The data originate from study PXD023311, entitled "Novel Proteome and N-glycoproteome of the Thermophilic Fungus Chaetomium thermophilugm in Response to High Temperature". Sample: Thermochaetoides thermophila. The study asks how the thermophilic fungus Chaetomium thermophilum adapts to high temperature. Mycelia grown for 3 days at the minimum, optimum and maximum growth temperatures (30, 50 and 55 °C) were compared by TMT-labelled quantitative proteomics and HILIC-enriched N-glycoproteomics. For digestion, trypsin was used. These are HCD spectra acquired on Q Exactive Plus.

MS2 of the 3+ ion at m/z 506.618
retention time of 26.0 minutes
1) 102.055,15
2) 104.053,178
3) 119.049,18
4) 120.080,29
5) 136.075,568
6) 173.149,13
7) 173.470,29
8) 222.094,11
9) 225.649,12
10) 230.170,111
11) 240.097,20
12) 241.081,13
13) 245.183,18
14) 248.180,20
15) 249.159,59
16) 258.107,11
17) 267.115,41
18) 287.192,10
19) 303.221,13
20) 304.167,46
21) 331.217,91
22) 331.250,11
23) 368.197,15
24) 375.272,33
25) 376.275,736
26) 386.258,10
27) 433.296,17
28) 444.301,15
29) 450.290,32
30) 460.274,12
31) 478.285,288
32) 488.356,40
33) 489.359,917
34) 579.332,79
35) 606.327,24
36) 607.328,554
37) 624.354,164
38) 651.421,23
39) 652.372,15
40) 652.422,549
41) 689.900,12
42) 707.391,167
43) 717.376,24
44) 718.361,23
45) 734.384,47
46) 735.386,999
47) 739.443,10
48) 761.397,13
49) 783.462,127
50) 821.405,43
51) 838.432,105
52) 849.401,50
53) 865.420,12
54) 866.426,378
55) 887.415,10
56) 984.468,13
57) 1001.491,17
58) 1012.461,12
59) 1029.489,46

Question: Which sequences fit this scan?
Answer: (+229.16)-TFEQMYLK(+229.16) (confidence 99%)

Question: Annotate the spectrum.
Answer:
* 102.055 = immonium E
* 104.053 = immonium M
* 120.080 = immonium F
* 136.075 = immonium Y
* 230.170 = tag ion
* 240.097 = internal EQ-H2O
* 245.183 = y2++
* 258.107 = internal EQ
* 303.221 = a1
* 331.217 = b1
* 376.275 = y1
* 450.290 = a2
* 460.274 = b2-H2O
* 478.285 = b2
* 489.359 = y2
* 579.332 = a3
* 607.328 = b3
* 652.422 = y3
* 707.391 = a4
* 717.376 = b4-H2O
* 718.361 = b4-NH3
* 735.386 = b4
* 783.462 = y4
* 838.432 = a5
* 849.401 = b5-NH3
* 866.426 = b5
* 1001.491 = a6
* 1012.461 = b6-NH3
* 1029.489 = b6

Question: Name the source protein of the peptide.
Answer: Succinyl-CoA:3-ketoacid-coenzyme A transferase (CTHT_0017510, G0S2K1, Chaetomium thermophilum), residues 121 to 128.